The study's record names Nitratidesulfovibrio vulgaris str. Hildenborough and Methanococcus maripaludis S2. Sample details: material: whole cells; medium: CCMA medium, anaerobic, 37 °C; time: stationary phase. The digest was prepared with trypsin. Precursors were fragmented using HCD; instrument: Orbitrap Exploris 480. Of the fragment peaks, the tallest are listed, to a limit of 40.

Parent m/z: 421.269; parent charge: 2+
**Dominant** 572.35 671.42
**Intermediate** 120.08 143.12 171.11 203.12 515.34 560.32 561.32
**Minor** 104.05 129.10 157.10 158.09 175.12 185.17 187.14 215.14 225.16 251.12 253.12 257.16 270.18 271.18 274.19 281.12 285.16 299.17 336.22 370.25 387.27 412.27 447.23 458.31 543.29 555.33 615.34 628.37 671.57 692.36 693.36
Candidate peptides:
#1 GLVGGAIVR - 0.99
Modifications: none
Molecular formula: C37H68N12O10
Calculated mass: 840.5181 Da
Cleavages seen: 7 of 8
Protein: GDP-L-fucose synthase (wcaG, Q72FX3)
Protein positions: 14-22
Protein's organism: Nitratidesulfovibrio vulgaris
Measured neutral mass: 840.523 Da
Order taken from the database: G1-L2
Ion assignments: 129.10 (int. VG-CO) | 143.12 (a2) | 157.10 (int. VG) | 158.09 (y1-NH3) | 171.11 (b2) | 175.12 (y1) | 257.16 (y2-NH3) | 270.18 (b3) | 274.19 (y2) | 285.16 (int. VGGA) | 299.17 (int. GGAI) | 336.22 (y7++) | 370.25 (y3-NH3) | 387.27 (y3) | 412.27 (parent-H2O++) | 458.31 (y4) | 515.34 (y5) | 555.33 (y6-NH3) | 572.35 (y6) | 671.42 (y7)